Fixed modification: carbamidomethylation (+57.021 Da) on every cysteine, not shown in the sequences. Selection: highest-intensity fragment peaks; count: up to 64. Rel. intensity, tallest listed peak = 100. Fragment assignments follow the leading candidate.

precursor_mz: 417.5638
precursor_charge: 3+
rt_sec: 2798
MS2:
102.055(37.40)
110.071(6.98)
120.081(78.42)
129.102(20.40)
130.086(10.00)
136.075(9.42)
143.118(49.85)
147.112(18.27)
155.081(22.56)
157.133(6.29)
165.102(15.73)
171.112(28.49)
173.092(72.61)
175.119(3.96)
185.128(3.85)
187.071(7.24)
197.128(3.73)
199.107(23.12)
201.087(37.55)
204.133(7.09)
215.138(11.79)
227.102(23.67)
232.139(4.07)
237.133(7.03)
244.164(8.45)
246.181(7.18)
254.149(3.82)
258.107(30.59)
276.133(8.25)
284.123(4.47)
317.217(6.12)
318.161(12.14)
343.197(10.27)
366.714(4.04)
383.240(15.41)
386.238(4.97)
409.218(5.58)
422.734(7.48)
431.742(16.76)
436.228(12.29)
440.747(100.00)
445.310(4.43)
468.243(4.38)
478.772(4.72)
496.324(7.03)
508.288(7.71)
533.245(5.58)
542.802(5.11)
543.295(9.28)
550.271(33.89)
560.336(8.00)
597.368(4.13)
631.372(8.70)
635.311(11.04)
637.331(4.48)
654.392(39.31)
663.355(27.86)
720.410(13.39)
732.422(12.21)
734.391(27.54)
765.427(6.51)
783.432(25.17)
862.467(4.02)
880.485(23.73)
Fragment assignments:
- 102.055: imm(E)
- 110.071: imm(H)
- 129.102: y1-H2O
- 130.086: y1-NH3
- 143.118: int(GL-CO)
- 147.112: y1
- 171.112: int(GL)
- 173.092: a2
- 187.071: int(EG)
- 197.128: int(TI-H2O)
- 199.107: int(PE-CO)
- 201.087: b2
- 215.138: int(TI)
- 227.102: int(PE)
- 237.133: int(HV)
- 246.181: y2
- 258.107: b3
- 284.123: int(PEG)
- 383.240: y3
- 409.218: int(GTIH)
- 431.742: y8-H2O++
- 440.747: y8++
- 468.243: b5
- 496.324: y4
- 597.368: y5
- 635.311: int(PEGTIH)
- 654.392: y6
- 765.427: y7-H2O
- 783.432: y7
- 880.485: y8
Possible sequences: {"AEGLPEGTIHVK": 0.99}
PTMs: none; Formula: C55H91N15O18; Theoretical neutral mass: 1249.6667 Da; Mass error: +2.3 ppm; Share of listed intensity explained: 62%; Bond coverage: 10 of 11; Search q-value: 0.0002

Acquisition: Sample origin: Marchantia polymorpha. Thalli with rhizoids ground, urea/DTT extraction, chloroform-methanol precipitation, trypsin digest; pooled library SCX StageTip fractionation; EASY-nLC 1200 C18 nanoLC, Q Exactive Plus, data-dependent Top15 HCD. Sample details: run type: fraction series; material: thallus with rhizoids; pooled conditions: Tak-1, Tak-2, Mpfer-1, Mpmri-1; extract: strong cation exchange fractionation; fraction: SCX fraction 7. Proteins were proteolysed with trypsin. Instrument and fragmentation method: Q Exactive Plus, HCD.